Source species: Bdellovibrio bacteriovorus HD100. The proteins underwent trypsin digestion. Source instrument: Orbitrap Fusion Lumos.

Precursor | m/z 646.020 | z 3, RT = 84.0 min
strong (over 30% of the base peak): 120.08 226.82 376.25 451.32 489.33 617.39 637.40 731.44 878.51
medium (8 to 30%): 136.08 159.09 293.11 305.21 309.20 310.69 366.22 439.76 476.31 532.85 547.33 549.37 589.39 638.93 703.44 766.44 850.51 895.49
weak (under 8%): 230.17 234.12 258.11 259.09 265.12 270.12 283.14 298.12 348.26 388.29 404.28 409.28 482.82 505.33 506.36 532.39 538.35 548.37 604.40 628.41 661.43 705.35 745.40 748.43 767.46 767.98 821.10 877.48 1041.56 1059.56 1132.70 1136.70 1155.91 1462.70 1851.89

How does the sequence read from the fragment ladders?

The 3+ precursor ion, m/z 646.020, has neutral mass 1935.038 Da.

From the C-terminus, the y series, with water plus one proton (19.018) as its origin:
y1 451.32: +432.30 = K(+304.21)
y2 637.40: +186.08 = W
y3 766.44: +129.04 = E
y4 895.49: +129.05 = E
Remainder from the last y ion to MH+: 1040.56 = an unread stretch

The b-ion series, read from the N-terminus, with a start of 1.007 (one proton):
b1 376.25: +375.24 = A with the terminal +304.21
b2 489.33: +113.08 = L/I
b3 617.39: +128.06 = Q
b4 731.44: +114.05 = N
b5 878.51: +147.07 = F
b6 1041.56: +163.05 = Y

matched_peptide = (+304.21)-ALQNFYEEWK(+304.21); calculated_mass = 1935.039 Da. The steps do not tell L from I, so the letters chosen there are not shown by the ladders.

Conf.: secure, 99%
Fragment annotation: imm F 120.08 | imm Y 136.08 | imm W 159.09 | internal EE 259.09 | internal YE-CO 265.12 | internal YE 293.11 | intact tag 305.21 | y2-NH3++ 310.69 | a1 348.26 | b1 376.25 | y1 451.32 | b2 489.33 | a3 589.39 | b3 617.39 | y2 637.40 | a4 703.44 | b4 731.44 | y3-H2O 748.43 | y3 766.44 | a5 850.51 | y4-H2O 877.48 | b5 878.51 | y4 895.49 | b6 1041.56